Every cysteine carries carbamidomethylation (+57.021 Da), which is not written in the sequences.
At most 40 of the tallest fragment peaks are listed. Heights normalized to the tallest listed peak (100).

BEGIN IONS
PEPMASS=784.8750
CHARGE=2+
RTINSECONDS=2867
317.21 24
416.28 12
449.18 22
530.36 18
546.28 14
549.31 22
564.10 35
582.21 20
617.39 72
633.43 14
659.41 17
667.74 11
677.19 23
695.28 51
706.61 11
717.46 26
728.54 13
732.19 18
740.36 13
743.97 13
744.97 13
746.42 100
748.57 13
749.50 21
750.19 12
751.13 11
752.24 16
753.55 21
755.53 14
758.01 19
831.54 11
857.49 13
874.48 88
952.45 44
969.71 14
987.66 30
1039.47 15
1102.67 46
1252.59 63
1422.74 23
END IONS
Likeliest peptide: (+27.99)-SSTYDLQESNVGLK - medium
Observed mass: 1567.735 Da
Fragment assignments: 317.21 [y3+], 416.28 [y4+], 449.18 [b4-H2O+], 530.36 [y5+], 564.10 [b5-H2O+], 582.21 [b5+], 617.39 [y6+], 633.43 [y11++], 677.19 [b6-H2O+], 695.28 [b6+], 746.42 [y7+], 857.49 [y8-NH3+], 874.48 [y8+], 952.45 [b8+], 987.66 [y9+], 1039.47 [b9+], 1102.67 [y10+], 1252.59 [b11+], 1422.74 [b13+]

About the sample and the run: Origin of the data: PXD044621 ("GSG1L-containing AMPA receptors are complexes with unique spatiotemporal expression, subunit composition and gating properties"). The sample comes from Rattus norvegicus. Proteins were digested with trypsin. What were the spectra measured on? LTQ Orbitrap Elite. Fragments were measured at unit resolution, so match them within 0.5 m/z.